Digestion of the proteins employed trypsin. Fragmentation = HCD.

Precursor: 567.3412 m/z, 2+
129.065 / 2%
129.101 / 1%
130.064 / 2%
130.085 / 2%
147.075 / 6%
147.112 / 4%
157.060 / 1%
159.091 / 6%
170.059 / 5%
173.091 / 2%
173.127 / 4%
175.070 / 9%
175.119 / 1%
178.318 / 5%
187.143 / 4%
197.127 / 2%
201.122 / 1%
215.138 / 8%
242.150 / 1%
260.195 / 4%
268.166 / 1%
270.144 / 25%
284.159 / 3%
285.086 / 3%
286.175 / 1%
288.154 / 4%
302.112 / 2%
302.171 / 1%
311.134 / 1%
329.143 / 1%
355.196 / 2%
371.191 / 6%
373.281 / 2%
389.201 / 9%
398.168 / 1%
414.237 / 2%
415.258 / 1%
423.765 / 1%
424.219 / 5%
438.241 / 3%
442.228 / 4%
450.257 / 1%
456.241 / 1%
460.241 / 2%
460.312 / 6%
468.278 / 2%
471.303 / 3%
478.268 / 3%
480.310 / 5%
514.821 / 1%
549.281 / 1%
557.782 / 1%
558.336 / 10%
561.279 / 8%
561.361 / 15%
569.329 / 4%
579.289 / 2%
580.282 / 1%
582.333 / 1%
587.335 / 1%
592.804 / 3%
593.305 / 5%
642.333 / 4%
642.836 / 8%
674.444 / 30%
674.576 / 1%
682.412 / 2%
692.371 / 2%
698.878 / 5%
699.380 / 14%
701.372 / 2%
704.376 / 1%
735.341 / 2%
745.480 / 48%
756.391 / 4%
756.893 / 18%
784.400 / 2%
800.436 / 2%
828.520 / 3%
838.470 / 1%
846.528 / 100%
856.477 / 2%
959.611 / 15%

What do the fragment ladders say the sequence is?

The precursor is at m/z 567.3412, its charge is 2+, and its neutral mass is 1132.668 Da.

y ions, from the C-terminus, starting at water plus a proton (19.018):
y1 147.112: +128.094 = K
y2 260.195: +113.083 = L/I
y3 373.281: +113.086 = L/I
y4 460.312: +87.031 = S
y5 561.361: +101.049 = T
y6 674.444: +113.083 = L/I
y7 745.480: +71.036 = A
y8 846.528: +101.048 = T
y9 959.611: +113.083 = L/I
Beyond the last y ion, up to the whole peptide (MH+): 174.06 = a gap consistent with S + S

With a proton (1.007) as the starting point, the b ladder from the N-terminus reads:
b2 175.070: +174.063 = a gap consistent with S + S
b3 288.154: +113.084 = L/I
b4 389.201: +101.047 = T
b5 460.241: +71.040 = A

So far the sequence reads [174.063]LTALTSLLK, with masses in place of the unread parts. Each L may be isoleucine.

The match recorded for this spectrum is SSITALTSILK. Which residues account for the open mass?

SS weighs 174.064, for the gap of 174.063.
Total: 1132.670 Da calculated, 1132.668 Da from the precursor.

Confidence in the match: 0.99
Fragment assignments: 846.53 y8, 745.48 y7, 674.44 y6, 270.14 b3-H2O, 959.61 y9, 561.36 y5, 558.34 precursor-H2O 2+, 389.20 b4, 175.07 b2, 215.14 internal-IT, 147.08 a2, 460.31 y4, 371.19 b4-H2O, 480.31 y9 2+, 442.23 b5-H2O, 260.20 y2, 147.11 y1, 187.14 internal-IT-CO, 288.15 b3, 173.13 internal-SI-CO, 471.30 y9-H2O 2+, 284.16 internal-SIT-H2O, 828.52 y8-H2O, 373.28 y3, 460.24 b5, 130.09 y1-NH3, 173.09 internal-TA, 856.48 b9-H2O, 197.13 internal-IT-H2O, 268.17 internal-ITA-H2O, 423.77 y8 2+, 157.06 b2-H2O, 201.12 internal-SI, 302.17 internal-SIT, 514.82 y10-H2O 2+, 129.10 y1-H2O, 415.26 y8-NH3 2+, 286.18 internal-ITA